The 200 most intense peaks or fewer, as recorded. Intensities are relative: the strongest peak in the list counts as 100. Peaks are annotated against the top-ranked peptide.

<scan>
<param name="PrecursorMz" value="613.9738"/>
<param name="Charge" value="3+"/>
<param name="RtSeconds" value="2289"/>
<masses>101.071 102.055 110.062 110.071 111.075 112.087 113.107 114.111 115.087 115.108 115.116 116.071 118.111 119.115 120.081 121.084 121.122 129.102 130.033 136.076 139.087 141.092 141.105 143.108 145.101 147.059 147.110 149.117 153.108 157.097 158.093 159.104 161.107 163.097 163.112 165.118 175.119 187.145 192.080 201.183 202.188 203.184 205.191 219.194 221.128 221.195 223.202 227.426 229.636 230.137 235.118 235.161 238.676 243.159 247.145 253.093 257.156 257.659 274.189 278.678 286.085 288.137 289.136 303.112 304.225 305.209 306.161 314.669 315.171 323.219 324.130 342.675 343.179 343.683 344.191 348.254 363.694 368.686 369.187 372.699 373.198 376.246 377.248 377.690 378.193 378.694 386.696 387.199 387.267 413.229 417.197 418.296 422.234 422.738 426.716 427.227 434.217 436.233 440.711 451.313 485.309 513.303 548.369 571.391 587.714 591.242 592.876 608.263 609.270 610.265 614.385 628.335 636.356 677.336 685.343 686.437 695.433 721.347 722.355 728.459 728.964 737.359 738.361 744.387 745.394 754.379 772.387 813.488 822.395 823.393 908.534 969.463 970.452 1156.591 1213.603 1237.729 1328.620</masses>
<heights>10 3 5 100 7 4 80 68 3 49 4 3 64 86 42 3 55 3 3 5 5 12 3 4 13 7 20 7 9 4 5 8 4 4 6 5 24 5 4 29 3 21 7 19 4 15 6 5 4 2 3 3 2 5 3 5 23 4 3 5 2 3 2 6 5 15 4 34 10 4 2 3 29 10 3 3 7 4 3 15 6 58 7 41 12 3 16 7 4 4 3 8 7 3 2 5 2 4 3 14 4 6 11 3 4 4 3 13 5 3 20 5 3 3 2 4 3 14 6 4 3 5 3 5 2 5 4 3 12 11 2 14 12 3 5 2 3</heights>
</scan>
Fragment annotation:
101.071: imm. Q
110.071: imm. H
111.075: imm. H 13C
112.087: imm. R-17
113.107: tag reporter
114.111: tag reporter
115.108: tag reporter
115.116: tag reporter
118.111: tag reporter
119.115: tag reporter
121.122: tag reporter
158.093: y_1-17
175.119: y_1
247.145: internal-VF
253.093: internal-HD
257.156: b_2^2+
257.659: b_2^2+ 13C
288.137: internal-LC[Propionamide]
289.136: y_2-17
303.112: internal-C[Propionamide]Q
305.209: tag ion
306.161: y_2
314.669: b_3^2+
315.171: b_3^2+ 13C
343.179: b_4^2+
343.683: b_4^2+ 13C
348.254: a_1
376.246: b_1
377.248: b_1 13C
377.690: b_5-18^2+
378.193: b_5-18^2+ 13C
378.694: b_5-18^2+ 13C2
386.696: b_5^2+
387.199: b_5^2+ 13C
417.197: y_3-17
427.227: b_6-18^2+
434.217: y_3
436.233: b_6^2+
485.309: a_2
513.303: b_2
591.242: y_4-17
608.263: y_4
609.270: y_4 13C
628.335: b_3
685.343: b_4
721.347: y_5
722.355: y_5 13C
744.387: a_5
745.394: a_5 13C
754.379: b_5-18
772.387: b_5
822.395: y_6
823.393: y_6 13C
969.463: y_7
Leading candidate: [iTRAQ8plex]-AHDGSVFTLC[Propionamide]QMR [0.75]

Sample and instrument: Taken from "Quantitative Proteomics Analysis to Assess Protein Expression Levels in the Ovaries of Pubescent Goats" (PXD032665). Sample species: Capra hircus. Sample details: strain: Anhui white goat; material: ovary; itraq mix: prepubertal and pubertal ovaries. Protease used: trypsin. The peptides were measured on Q Exactive HF.